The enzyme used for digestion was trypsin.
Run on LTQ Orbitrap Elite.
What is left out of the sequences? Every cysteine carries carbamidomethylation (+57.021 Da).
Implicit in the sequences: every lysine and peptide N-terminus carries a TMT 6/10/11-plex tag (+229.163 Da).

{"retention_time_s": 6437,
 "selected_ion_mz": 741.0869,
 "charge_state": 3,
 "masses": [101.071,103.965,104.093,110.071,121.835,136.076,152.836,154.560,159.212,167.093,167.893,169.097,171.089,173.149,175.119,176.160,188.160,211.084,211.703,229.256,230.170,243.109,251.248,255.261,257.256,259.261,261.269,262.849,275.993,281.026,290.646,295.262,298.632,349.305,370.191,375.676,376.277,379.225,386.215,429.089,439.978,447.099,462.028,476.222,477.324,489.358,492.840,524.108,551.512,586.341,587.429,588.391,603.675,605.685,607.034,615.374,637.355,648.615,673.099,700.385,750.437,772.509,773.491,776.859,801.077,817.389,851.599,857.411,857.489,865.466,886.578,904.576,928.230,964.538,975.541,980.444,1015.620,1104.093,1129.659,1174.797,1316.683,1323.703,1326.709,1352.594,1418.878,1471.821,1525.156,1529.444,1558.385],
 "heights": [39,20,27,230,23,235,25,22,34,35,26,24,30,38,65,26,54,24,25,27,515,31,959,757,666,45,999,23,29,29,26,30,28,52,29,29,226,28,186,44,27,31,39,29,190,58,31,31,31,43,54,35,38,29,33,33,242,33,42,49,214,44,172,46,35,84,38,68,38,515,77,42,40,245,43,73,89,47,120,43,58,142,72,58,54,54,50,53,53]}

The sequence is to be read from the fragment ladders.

With a charge of 3+, the precursor at m/z 741.0869 amounts to 2220.239 Da as a neutral molecule.

Here is the y series, read from the C-terminus and starting from water plus a proton (19.018):
y1 376.277: +357.259 = K(+229.16)
y2 477.324: +101.047 = T
y3 637.355: +160.031 = C(+57.02)
y4 750.437: +113.082 = L/I
y5 865.466: +115.029 = D
y6 964.538: +99.072 = V
MH+ - last y ion: 1256.71 = unidentified residues

b series, read from the N-terminus, starting from a proton (1.007):
b1 587.429: +586.422 = K(+229.16) with the terminal +229.16
b? 773.491: +186.062 = possibly W, or A + D, or E + G (order not shown)
b? 886.578: +113.087 = L/I
b? 1015.620: +129.042 = E
b? 1129.659: +114.039 = N
b? 1471.821: +342.162 = possibly R + W (order not shown)

Between the cleavages of b 1129.659 and y 964.538, by the precursor mass: 128.06 = Q

Partial sequence: K[gap 186.062]LENQVDLCTK. L stands for leucine or isoleucine, which have the same mass.

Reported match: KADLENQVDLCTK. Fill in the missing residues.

186.062 Da is AD, whose residues add up to 186.064.
Calculated mass 2220.239 Da; observed 2220.239 Da.

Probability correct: 0.99
Annotation:
imm(Q): 101.071
intact tag: 230.170
y1: 376.277
y2: 477.324
b1: 587.429
y3: 637.355
y4: 750.437
b3: 773.491
y5: 865.466
b4: 886.578
y6: 964.538
b5: 1015.620
b6: 1129.659
b9: 1471.821